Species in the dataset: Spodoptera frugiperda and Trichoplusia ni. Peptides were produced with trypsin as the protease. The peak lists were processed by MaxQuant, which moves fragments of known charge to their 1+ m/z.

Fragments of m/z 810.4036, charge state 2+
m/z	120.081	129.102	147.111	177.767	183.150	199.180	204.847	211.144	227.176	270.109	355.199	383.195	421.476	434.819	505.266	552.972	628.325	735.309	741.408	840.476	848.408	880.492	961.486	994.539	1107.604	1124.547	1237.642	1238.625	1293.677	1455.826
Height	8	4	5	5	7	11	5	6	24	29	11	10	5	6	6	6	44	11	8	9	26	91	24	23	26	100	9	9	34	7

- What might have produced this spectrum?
  DGPLLYLLDDTQEK [0.90]

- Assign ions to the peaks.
  y9 1124.55, b3 270.11, y7 848.41, y8 961.49, a4 355.20, y6 735.31, b4 383.20, y10 1237.64, y4 505.27, y1 147.11, y1-H2O 129.10

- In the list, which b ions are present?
  b3 and b4.

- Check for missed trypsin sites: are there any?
  There are none.

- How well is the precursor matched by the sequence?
  The calculated value is m/z 810.4118, and the resulting error is -10.1 ppm.

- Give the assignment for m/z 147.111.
  m/z 147.111 is y1: the last residue (K), charge 1+.